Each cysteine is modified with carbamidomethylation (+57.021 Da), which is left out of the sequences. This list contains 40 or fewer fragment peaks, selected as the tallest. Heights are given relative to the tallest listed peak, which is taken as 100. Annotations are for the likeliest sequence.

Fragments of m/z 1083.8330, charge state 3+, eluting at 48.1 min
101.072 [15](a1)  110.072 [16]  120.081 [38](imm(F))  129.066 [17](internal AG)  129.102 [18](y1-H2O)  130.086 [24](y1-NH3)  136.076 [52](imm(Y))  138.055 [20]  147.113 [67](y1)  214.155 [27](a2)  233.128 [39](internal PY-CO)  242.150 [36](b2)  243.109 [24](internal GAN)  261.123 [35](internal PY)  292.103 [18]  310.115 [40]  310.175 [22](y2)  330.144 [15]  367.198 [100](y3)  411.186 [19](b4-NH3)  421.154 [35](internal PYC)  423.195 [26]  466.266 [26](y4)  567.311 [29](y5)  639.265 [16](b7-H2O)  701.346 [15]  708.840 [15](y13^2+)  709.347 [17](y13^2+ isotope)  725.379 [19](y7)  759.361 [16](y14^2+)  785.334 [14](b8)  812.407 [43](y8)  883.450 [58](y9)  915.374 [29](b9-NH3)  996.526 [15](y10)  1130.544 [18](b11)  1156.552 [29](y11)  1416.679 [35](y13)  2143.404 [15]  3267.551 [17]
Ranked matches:
* QLDAGGDQFVVGANMNDTPYCLASSATVGYK (0.99)
Modifications: only the fixed ones
Monoisotopic mass: 3248.4754 Da
Bonds covered: 15 of 30
Measured neutral mass: 3248.477 Da
Order not fixed by the main ion series: Q1-L2, D3-Q8, F9-V11, G12-D17, P19-Y20, S25-A26

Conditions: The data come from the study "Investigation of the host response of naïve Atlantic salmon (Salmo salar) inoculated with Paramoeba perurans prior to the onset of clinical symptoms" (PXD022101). The sample is from Salmo salar. Naive Atlantic salmon were challenged with the amoeba Paramoeba perurans, the cause of amoebic gill disease, and gill and serum were sampled from unchallenged controls and at 2, 3, 4, 7, 9, 11 and 14 days post-inoculation (four fish per timepoint). Label-free proteomics compared each timepoint with naive controls to characterise the early host immune response. This deposit holds serum runs only. Sample details: material: blood serum. Protease used: trypsin. The instrument in this experiment was Q Exactive; ions were fragmented by HCD.